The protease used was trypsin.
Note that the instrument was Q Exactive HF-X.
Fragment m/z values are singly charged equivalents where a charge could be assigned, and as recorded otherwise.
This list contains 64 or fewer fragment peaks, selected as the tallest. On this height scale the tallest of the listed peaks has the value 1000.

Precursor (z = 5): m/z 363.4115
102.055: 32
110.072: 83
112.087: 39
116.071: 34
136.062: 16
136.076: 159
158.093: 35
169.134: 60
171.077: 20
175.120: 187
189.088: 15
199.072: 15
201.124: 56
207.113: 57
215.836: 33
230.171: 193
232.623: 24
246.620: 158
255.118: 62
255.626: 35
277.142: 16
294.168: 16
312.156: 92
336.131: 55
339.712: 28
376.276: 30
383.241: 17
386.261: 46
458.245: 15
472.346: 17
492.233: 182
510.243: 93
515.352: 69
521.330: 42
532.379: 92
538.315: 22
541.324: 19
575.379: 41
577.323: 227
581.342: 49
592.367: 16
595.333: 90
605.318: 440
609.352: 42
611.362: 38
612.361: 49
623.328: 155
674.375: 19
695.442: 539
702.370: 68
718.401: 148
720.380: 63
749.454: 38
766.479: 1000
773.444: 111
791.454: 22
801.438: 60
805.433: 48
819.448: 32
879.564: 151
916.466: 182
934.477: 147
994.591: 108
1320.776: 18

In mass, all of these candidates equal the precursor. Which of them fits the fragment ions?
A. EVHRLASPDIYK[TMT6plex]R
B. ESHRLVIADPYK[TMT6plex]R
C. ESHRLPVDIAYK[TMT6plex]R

It is C, ESHRLPVDIAYK[TMT6plex]R. Count the b and y ions that match: 3 for A, 6 for B and 12 for C.

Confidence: confident, 99%
Peak assignments: y1 (175.120); y2 (532.379); y3 (695.442); y4 (766.479); y5 (879.564); y6 (994.591); b4 (510.243); b4^2 (255.626); b5 (623.328); b6 (720.380); b7 (819.448); b8 (934.477); y1-17 (158.093); y2-17 (515.352); y3-17^2 (339.712); y4-17 (749.454); b2-18 (199.072); b3-18 (336.131); b4-18 (492.233); b4-18^2 (246.620); b5-18 (605.318); b6-18 (702.370); b7-18 (801.438); b8-18 (916.466); a1 (102.055); a2 (189.088); a5 (595.333); a7 (791.454); internal-HR (294.168); internal-PVD (312.156); internal-YK[TMT6plex] (521.330); internal-AYK[TMT6plex] (592.367); imm. H (110.072); imm. R-17 (112.087); imm. Y (136.076); intact tag (230.171)